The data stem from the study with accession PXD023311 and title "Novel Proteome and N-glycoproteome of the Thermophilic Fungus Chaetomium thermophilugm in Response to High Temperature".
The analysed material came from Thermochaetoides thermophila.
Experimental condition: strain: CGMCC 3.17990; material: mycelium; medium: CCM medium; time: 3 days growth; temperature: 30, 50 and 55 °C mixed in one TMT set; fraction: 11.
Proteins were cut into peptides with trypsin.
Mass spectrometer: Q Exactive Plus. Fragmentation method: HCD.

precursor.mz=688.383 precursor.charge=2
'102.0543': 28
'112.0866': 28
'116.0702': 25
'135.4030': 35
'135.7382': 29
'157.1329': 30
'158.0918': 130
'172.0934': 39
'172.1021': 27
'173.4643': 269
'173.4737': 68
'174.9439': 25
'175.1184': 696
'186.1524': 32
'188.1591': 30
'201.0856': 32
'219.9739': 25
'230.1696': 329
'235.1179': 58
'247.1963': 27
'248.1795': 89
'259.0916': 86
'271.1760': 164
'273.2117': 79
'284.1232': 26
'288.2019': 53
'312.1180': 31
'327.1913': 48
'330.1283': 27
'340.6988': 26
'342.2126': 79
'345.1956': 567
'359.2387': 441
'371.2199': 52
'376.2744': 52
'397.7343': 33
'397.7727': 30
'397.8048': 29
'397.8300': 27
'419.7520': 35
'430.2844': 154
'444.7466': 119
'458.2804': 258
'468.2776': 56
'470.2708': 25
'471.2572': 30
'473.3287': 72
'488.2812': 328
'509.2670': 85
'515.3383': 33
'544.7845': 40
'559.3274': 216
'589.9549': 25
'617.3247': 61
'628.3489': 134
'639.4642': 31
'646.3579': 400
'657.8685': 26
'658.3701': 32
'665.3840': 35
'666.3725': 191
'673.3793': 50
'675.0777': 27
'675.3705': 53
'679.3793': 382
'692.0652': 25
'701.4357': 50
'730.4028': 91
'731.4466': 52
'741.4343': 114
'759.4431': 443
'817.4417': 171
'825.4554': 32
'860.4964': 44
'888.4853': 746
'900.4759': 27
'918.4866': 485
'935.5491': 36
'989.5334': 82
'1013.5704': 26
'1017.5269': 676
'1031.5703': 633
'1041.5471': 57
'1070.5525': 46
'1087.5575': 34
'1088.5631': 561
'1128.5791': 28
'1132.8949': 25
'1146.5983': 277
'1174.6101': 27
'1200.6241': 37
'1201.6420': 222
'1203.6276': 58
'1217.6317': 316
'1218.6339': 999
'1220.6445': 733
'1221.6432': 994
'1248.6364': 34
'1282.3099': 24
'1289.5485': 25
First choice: [TMT6plex]-DITSIEEALR (near certain)
Elemental formula: C56[13C]4H103N14[15N]O21 | Calculated monoisotopic mass: 1374.7557 Da | Bond coverage: 9 of 9 | Protein match: RNA splicing factor PRP9-like protein (CTHT_0027610, G0S767) | Protein positions: 445-454 | Protein's organism: Chaetomium thermophilum | Order taken from the database: none
Peak annotations: [(175.1184, "y1 +R"), (288.2019, "y2 +L"), (359.2387, "y3 +A"), (488.2812, "y4 +E"), (617.3247, "y5 +E"), (730.4028, "y6 +I"), (817.4417, "y7 +S"), (918.4866, "y8 +T"), (1031.5703, "y9 +I"), (345.1956, "b1 +[TMT6plex]-D"), (458.2804, "b2 +I"), (559.3274, "b3 +T"), (646.3579, "b4 +S"), (759.4431, "b5 +I"), (888.4853, "b6 +E"), (1017.5269, "b7 +E"), (1088.5631, "b8 +A"), (1201.6420, "b9 +L"), (158.0918, "y1-NH3"), (271.1760, "y2-NH3"), (342.2126, "y3-NH3"), (470.2708, "y4-H2O"), (471.2572, "y4-NH3"), (900.4759, "y8-H2O"), (628.3489, "b4-H2O"), (741.4343, "b5-H2O"), (1070.5525, "b8-H2O"), (430.2844, "a2"), (731.4466, "a5"), (989.5334, "a7"), (679.3793, "prec-H2O 2+"), (201.0856, "int. EA"), (259.0916, "int. EE"), (312.1180, "int. EEA-H2O"), (330.1283, "int. EEA"), (102.0543, "immonium E"), (112.0866, "immonium R-NH3"), (230.1696, "whole tag")]